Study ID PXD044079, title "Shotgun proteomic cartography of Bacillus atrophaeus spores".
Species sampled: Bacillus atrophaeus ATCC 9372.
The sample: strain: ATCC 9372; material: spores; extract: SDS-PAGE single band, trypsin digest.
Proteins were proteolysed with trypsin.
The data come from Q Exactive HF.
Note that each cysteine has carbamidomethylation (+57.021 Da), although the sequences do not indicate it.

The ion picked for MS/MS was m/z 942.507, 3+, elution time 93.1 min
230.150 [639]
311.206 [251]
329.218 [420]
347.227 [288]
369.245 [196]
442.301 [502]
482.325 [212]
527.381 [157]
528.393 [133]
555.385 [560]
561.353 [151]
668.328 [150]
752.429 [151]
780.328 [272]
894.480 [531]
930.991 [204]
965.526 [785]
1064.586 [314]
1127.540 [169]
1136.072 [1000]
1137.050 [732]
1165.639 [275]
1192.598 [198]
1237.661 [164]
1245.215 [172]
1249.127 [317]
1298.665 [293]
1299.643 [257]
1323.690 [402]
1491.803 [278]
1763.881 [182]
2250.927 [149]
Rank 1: TKVIIPDSAHGTNPASATVAGFETITVK (90%)
Modified residues: none
Intensity explained: 72%
Cleavages seen: 12 of 27
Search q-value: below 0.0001
From protein: Probable glycine dehydrogenase (decarboxylating) subunit 2 (gcvPB, A0ABM5LYY3)
Species: Bacillus atrophaeus
Observed mass: 2824.499 Da
Order taken from the database: T1-K2, P6-N13, P14-A15, S16-A17, G21-E23, T24-I25, T26-K28
Matched peaks: 230.150 -> b2 | 311.206 -> b3-H2O | 329.218 -> b3 | 347.227 -> y3 | 442.301 -> b4 | 555.385 -> b5 | 561.353 -> y5 | 894.480 -> y8 | 930.991 -> b19++ | 965.526 -> y9 | 1064.586 -> y10 | 1127.540 -> y23-NH3++ | 1136.072 -> y23++ | 1165.639 -> y11 | 1192.598 -> y24++ | 1249.127 -> y25++ | 1298.665 -> y26++ | 1323.690 -> y13 | 1491.803 -> y15